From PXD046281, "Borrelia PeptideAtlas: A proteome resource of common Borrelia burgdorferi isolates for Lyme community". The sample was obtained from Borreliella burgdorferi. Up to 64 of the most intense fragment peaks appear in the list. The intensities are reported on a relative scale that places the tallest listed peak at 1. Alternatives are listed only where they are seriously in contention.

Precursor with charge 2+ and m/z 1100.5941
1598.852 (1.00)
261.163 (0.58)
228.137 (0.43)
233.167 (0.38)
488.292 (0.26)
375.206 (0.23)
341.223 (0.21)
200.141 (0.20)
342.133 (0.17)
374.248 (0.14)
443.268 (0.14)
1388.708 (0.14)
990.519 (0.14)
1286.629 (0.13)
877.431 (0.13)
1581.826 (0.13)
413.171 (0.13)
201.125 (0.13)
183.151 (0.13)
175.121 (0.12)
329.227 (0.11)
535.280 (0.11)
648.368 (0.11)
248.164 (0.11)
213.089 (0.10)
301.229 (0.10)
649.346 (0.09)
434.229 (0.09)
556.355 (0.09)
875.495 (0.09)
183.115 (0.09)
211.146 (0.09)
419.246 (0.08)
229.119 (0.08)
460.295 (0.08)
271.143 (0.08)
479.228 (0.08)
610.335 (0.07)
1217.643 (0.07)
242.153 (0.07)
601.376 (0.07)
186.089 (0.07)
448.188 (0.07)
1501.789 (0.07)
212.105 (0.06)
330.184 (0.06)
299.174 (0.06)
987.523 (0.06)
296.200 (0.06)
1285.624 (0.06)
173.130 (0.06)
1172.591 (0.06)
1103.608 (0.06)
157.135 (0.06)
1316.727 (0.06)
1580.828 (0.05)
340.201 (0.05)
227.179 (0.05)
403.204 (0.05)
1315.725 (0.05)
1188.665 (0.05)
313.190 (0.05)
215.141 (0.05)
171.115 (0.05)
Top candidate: LFLNIPLGNNLLNNTEMLR at M+1 (90%)
Bond coverage: 13 of 18 | Observed mass: 2199.174 Da (M+1 peak)
Matched peaks: 171.115 int. LG, 175.121 y1, 183.151 int. IP-CO, 200.141 int. LN-CO, 211.146 int. IP, 227.179 int. LL, 228.137 int. LN, 233.167 a2, 261.163 b2, 341.223 int. LNI, 374.248 b3, 375.206 int. FLN, 419.246 y3, 460.295 a4, 488.292 b4, 601.376 b5, 649.346 y5, 877.431 y7, 990.519 y8, 1103.608 y9, 1217.643 y10, 1388.708 y12, 1501.789 y13, 1580.828 y14-H2O, 1581.826 y14-NH3, 1598.852 y14